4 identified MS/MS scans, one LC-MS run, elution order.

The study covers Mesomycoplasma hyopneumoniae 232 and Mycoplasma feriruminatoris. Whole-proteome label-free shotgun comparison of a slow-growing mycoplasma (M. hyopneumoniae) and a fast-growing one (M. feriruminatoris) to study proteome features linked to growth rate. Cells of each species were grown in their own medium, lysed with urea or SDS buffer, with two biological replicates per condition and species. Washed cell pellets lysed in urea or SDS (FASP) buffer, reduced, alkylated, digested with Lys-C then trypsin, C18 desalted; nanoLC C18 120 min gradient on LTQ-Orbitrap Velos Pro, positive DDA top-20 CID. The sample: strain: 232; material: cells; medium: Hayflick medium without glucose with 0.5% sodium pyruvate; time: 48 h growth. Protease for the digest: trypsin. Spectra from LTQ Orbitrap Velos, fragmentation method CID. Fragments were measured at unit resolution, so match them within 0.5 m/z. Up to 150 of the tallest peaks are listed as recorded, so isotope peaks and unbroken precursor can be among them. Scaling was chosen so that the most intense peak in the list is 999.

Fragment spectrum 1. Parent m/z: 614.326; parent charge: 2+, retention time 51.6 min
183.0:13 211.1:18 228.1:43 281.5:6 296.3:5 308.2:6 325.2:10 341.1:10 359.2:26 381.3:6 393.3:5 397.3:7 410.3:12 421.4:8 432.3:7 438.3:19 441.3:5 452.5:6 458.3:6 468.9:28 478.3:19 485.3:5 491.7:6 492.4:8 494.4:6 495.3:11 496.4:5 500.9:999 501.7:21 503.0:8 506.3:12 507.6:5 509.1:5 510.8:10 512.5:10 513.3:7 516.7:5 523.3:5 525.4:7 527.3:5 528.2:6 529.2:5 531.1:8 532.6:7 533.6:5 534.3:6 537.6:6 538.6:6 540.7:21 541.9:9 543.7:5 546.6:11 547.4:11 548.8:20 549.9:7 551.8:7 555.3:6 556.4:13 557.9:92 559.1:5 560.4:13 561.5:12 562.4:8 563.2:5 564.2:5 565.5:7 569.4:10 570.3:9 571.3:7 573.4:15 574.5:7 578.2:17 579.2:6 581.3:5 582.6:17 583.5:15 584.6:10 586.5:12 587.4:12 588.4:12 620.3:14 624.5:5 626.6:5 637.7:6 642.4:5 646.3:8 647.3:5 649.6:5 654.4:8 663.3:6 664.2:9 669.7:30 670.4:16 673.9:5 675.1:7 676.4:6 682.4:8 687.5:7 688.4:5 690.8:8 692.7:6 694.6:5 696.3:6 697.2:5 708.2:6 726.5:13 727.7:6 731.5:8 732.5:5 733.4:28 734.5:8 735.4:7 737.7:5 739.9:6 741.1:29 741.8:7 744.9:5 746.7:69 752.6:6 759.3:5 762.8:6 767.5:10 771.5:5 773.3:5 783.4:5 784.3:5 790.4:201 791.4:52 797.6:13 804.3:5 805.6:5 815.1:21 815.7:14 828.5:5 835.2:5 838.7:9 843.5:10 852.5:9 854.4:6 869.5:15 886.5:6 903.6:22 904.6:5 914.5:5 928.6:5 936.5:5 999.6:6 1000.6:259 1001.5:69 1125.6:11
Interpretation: INPIGLNM[Oxidation]PDK
ID confidence: very high, 99%
Peak labels:
b2	228.1
y3	359.2
y9^2	500.9
y10-H2O^2	548.8
y10^2	557.9
y6	733.4
y6 13C	734.5
y7	790.4
y7 13C	791.4
y8	903.6
y8 13C	904.6
y9	1000.6
y9 13C	1001.5

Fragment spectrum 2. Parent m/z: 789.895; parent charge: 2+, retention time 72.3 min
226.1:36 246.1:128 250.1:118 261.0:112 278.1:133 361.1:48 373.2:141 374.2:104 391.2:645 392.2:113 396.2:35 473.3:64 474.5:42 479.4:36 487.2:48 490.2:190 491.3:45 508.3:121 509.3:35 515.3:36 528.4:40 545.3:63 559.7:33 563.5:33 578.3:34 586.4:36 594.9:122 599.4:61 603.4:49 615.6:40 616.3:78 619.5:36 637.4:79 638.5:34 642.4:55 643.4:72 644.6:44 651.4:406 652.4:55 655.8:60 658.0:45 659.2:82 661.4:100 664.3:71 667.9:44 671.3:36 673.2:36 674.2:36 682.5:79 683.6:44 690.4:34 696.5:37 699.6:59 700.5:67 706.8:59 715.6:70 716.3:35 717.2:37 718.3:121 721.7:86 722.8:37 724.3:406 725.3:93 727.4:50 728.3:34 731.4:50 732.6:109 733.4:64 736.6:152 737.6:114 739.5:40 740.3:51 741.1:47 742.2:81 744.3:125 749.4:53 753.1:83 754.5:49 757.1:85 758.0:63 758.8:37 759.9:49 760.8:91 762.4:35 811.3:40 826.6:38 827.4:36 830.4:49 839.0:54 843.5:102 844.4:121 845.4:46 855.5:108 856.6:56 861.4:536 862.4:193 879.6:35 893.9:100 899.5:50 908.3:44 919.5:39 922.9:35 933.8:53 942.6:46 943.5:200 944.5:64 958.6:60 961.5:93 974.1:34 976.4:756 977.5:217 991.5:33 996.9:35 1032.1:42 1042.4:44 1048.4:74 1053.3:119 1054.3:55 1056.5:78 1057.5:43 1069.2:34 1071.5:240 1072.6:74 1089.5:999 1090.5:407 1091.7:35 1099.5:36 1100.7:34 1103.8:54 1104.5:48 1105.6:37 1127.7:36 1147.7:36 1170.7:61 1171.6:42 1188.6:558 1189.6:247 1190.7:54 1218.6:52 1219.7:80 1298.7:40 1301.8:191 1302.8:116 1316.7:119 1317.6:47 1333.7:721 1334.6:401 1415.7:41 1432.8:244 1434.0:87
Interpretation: NYLVLDHSEFDVK
ID confidence: very high, 99%
Peak labels:
y2	246.1
a2	250.1
b2-NH3	261.0
b2	278.1
b3-H2O	373.2
b3	391.2
b3 13C	392.2
b4-NH3	473.3
b4	490.2
y4	508.3
y4 13C	509.3
b5-NH3	586.4
y10^2	594.9
b5	603.4
y5	637.4
y5 13C	638.5
y11^2	651.4
b6	718.3
y6	724.3
y6 13C	725.3
y7-H2O	843.5
y7-NH3	844.4
y7-NH3 13C	845.4
b7	855.5
b7 13C	856.6
y7	861.4
y7 13C	862.4
b8	942.6
y8	976.4
y8 13C	977.5
b9	1071.5
b9 13C	1072.6
y9	1089.5
y9 13C	1090.5
y10	1188.6
y10 13C	1189.6
b10	1218.6
y11	1301.8
y11 13C	1302.8
b11-NH3	1316.7
b11-NH3 13C	1317.6
b11	1333.7
b11 13C	1334.6
b12-NH3	1415.7
b12	1432.8
b12 13C	1434.0

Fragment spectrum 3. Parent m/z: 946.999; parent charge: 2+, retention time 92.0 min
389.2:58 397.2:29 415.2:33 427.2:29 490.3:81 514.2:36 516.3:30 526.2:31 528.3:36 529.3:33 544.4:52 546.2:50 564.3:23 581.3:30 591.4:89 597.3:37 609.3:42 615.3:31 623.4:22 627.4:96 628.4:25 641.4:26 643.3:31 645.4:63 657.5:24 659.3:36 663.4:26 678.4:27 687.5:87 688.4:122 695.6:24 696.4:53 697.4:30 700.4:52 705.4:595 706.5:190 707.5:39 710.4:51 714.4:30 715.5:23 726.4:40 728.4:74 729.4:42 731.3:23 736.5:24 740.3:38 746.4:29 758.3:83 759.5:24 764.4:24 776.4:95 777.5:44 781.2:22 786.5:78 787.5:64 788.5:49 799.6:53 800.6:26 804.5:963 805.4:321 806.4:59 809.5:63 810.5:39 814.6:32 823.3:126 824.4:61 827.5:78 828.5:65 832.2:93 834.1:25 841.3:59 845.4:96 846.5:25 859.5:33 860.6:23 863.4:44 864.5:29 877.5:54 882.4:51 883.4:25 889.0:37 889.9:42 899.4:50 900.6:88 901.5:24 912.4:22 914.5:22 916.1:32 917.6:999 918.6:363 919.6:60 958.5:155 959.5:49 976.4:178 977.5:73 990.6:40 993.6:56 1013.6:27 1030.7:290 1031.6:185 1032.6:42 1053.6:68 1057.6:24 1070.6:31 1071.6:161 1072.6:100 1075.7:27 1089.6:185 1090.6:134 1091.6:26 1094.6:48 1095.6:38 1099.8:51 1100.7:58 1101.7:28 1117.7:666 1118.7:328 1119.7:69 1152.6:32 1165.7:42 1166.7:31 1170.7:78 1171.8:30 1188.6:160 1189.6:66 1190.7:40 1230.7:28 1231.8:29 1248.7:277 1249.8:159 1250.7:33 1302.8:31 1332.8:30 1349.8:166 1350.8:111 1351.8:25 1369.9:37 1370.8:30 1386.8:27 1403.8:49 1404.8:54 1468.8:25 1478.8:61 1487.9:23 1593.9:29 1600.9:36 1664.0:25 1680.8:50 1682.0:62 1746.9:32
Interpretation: VLSDETMSLIVNTTIEK
ID confidence: very high, 99%
Peak labels:
y3	389.2
b4-H2O	397.2
b4	415.2
y4	490.3
b5-H2O	526.2
b5	544.4
y5	591.4
b6-H2O	627.4
b6-H2O 13C	628.4
b6	645.4
y6-NH3	688.4
y6	705.4
y6 13C	706.5
b7-H2O	758.3
b7-H2O 13C	759.5
b7	776.4
b7 13C	777.5
y7-H2O	786.5
y7	804.5
y7 13C	805.4
b8-H2O	845.4
b8-H2O 13C	846.5
b8	863.4
b8 13C	864.5
y8	917.6
y8 13C	918.6
b9-H2O	958.5
b9-H2O 13C	959.5
b9	976.4
b9 13C	977.5
y9-NH3	1013.6
y9	1030.7
y9 13C	1031.6
b10-H2O	1071.6
b10-H2O 13C	1072.6
b10	1089.6
b10 13C	1090.6
y10-NH3	1100.7
y10-NH3 13C	1101.7
y10	1117.7
y10 13C	1118.7
b11	1188.6
b11 13C	1189.6
y11-H2O	1230.7
y11	1248.7
y11 13C	1249.8
y12	1349.8
y12 13C	1350.8
b13	1403.8
y13	1478.8
y14	1593.9
b15-NH3	1600.9
y15	1680.8
y15 13C	1682.0
b16	1746.9

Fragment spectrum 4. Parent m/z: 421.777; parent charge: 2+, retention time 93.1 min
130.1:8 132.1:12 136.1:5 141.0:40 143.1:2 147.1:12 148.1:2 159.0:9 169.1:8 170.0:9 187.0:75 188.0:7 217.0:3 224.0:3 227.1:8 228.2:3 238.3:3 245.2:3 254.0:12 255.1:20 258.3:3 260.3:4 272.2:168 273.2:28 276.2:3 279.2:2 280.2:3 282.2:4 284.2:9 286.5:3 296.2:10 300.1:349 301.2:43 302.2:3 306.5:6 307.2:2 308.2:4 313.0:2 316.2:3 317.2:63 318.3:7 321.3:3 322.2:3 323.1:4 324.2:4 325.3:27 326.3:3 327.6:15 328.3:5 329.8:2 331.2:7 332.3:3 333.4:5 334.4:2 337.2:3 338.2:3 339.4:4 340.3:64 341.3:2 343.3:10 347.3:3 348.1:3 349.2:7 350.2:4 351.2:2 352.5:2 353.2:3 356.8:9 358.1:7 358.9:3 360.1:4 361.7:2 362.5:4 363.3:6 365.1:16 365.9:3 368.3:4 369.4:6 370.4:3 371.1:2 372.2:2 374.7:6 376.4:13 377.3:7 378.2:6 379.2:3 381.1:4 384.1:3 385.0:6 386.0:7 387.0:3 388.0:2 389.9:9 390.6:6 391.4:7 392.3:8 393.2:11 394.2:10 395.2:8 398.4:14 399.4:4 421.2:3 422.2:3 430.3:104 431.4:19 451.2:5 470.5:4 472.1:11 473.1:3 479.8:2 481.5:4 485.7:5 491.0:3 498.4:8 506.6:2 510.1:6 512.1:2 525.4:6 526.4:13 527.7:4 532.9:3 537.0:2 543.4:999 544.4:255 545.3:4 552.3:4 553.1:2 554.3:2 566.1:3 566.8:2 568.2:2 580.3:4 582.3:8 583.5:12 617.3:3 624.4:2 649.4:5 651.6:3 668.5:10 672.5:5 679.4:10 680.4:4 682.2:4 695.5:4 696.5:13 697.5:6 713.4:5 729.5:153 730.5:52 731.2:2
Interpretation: LWLLGIK
ID confidence: high, 95%
Peak labels:
a2	272.2
b2	300.1
y3	317.2
y4	430.3
y4 13C	431.4
y5	543.4
y5 13C	544.4
y6	729.5
y6 13C	730.5